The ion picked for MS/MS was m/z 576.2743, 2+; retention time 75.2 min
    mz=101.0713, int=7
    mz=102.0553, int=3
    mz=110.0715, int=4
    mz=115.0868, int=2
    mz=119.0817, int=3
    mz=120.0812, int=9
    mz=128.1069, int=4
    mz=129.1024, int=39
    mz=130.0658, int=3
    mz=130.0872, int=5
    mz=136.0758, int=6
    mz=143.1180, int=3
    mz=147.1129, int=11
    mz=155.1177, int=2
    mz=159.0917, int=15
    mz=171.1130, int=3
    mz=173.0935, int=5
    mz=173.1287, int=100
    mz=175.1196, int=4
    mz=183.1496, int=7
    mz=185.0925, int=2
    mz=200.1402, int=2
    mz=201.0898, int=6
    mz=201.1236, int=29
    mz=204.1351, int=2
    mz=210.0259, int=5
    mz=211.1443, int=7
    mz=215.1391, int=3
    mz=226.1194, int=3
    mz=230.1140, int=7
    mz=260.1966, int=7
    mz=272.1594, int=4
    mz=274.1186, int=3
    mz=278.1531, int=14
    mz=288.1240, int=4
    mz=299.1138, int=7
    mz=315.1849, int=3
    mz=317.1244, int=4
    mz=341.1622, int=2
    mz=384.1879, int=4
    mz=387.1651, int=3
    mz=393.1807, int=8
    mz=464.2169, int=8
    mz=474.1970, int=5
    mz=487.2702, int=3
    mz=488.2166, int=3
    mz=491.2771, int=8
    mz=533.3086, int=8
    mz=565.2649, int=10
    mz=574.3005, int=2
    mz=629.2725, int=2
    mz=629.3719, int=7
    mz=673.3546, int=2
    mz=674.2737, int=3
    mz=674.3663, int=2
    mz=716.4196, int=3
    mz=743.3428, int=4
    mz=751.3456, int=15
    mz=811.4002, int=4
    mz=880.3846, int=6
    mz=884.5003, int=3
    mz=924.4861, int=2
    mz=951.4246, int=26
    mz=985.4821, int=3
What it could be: {"TVAEWTADMK": "high"}
Error: +1.0 ppm | Intensity explained: 63% | Bonds covered: 8 of 9 | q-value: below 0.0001 | From protein: Peroxisomal multifunctional enzyme type 2 (DPMN_113046, A0A9D4KHP8) | Neutral mass: 1150.534 Da
Peaks accounted for: 102.06 imm(E), 129.10 y1-H2O, 130.09 y1-NH3, 143.12 VA-CO internal, 147.11 y1, 159.09 imm(W), 171.11 VA internal, 173.09 TA internal, 173.13 a2, 201.12 b2, 272.16 b3, 278.15 y2, 387.17 AEW internal, 393.18 y3, 464.22 y4, 474.20 WTAD internal, 488.22 AEWT internal, 565.26 y5, 751.35 y6, 880.38 y7, 951.42 y8

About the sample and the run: Derived from Dreissena rostriformis bugensis. Quagga mussels (Dreissena bugensis) were exposed for nine days to microplastic particles of polyamide, polyethylene terephthalate, polystyrene or polylactic acid, or to ground mussel shell as a natural particle control. Behaviour, antioxidant enzyme activity and the digestive gland proteome were compared between exposure groups. The sample: material: digestive gland. The enzyme used for digestion was trypsin. Mass spectrometer: Q Exactive HF-X.